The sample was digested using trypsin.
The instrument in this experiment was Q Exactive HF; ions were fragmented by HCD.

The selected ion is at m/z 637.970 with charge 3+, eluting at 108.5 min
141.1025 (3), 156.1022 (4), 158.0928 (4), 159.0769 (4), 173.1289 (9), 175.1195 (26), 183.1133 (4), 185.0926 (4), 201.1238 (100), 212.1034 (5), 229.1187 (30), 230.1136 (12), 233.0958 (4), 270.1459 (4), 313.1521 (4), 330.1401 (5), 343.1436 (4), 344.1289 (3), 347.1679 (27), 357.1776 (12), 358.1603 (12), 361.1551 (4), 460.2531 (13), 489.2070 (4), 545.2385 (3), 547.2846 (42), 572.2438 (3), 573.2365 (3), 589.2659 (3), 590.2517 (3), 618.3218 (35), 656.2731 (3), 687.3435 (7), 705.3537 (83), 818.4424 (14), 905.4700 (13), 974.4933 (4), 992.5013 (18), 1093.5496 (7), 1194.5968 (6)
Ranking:
1. DIQ(+0.98)MTQTTSSLSASLGDR - highly likely
2. DIQMTQ(+0.98)TTSSLSASLGDR - less likely
Mods: deamidation on Q3
Matched intensity: 89%
Observed mass: 1910.888 Da
Order not fixed by the main ion series: D1-I2, G16-D17
Ions assigned under the best match:
- 158.0928: y1-NH3
- 159.0769: internal-SA
- 175.1195: y1
- 201.1238: a2
- 212.1034: internal-TQ-H2O
- 229.1187: b2
- 230.1136: internal-TQ
- 233.0958: internal-MT
- 330.1401: y3-NH3
- 343.1436: internal-MTQ-H2O
- 347.1679: y3
- 358.1603: b3
- 361.1551: internal-MTQ
- 460.2531: y4
- 489.2070: b4
- 547.2846: y5
- 572.2438: b5-H2O
- 590.2517: b5
- 618.3218: y6
- 687.3435: y7-H2O
- 705.3537: y7
- 818.4424: y8
- 905.4700: y9
- 974.4933: y10-H2O
- 992.5013: y10
- 1093.5496: y11
- 1194.5968: y12